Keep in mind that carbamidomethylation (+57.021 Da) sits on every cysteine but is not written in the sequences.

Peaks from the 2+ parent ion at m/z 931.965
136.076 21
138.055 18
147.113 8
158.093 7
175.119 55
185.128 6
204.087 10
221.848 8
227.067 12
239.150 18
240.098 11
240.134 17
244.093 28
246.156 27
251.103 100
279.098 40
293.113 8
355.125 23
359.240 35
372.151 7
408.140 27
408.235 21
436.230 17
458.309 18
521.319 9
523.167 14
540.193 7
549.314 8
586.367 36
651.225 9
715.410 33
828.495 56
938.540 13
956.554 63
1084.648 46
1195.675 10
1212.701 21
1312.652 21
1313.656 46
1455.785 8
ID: DYEDQQKQLEQVIAR (99%)
Modified residues: none
Bond coverage: 13 of 14
Measured neutral mass: 1861.915 Da
Explained peaks: 136.076 = imm. Y, 158.093 = y1-NH3, 175.119 = y1, 185.128 = internal IA, 244.093 = internal DQ, 246.156 = y2, 251.103 = a2, 279.098 = b2, 293.113 = internal YE, 359.240 = y3, 372.151 = internal DQQ, 408.140 = b3, 458.309 = y4, 523.167 = b4, 586.367 = y5, 651.225 = b5, 715.410 = y6, 828.495 = y7, 938.540 = y8-H2O, 956.554 = y8, 1084.648 = y9, 1195.675 = y10-NH3, 1212.701 = y10, 1455.785 = y12

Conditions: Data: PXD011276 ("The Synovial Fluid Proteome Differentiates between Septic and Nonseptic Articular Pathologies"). organism=Equus caballus. Sample details: material: synovial fluid; health: healthy; collection: post mortem, abattoir; extract: ProteoMiner low-abundance protein enrichment, on-bead tryptic digest. Proteins were proteolysed with trypsin. Instrument = Q Exactive.